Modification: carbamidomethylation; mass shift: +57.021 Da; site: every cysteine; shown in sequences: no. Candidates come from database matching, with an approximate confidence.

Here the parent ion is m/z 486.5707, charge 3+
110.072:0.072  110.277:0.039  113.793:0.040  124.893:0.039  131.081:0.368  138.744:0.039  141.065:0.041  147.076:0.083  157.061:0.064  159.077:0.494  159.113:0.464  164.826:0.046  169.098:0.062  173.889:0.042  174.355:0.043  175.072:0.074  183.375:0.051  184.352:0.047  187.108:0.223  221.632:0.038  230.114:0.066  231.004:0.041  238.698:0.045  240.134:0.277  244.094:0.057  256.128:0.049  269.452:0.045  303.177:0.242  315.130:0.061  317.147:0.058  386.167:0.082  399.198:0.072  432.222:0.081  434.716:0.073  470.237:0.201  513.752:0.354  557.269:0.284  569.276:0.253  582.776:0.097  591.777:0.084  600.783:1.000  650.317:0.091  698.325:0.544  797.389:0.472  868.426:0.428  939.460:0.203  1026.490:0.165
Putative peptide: ASVSSSAAVEHEQR - confident, 99%
PTMs: none
Chemical formula: C58H96N20O24
Precursor mass error: -0.2 ppm
Intensity explained: 88%
Source protein: Interferon regulatory factor 2-binding protein 2 (IRF2BP2, Q7Z5L9)
Location: 239-252
Fragment ions: 110.072 imm(H) | 131.081 a2 | 141.065 b2-H2O | 147.076 internal-SS-CO | 157.061 internal-SS-H2O | 159.077 b2 | 159.113 internal-SV-CO | 169.098 internal-SV-H2O | 175.072 internal-SS | 187.108 internal-SV | 230.114 internal-SAA | 240.134 b3-H2O | 303.177 y2 | 317.147 internal-SSAA | 399.198 y6++ | 432.222 y3 | 434.716 y7++ | 470.237 y8++ | 513.752 b11++ | 557.269 y10++ | 569.276 y4 | 591.777 y11-H2O++ | 600.783 y11++ | 650.317 y12++ | 698.325 y5 | 797.389 y6 | 868.426 y7 | 939.460 y8 | 1026.490 b11

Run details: Species: Homo sapiens. The sample: run type: fraction series; strain: Hep3B; material: cells; health: hepatocellular carcinoma; method: Q Exactive, data-dependent LC-MS/MS; fraction: fraction 16. Note that fragmentation was by HCD.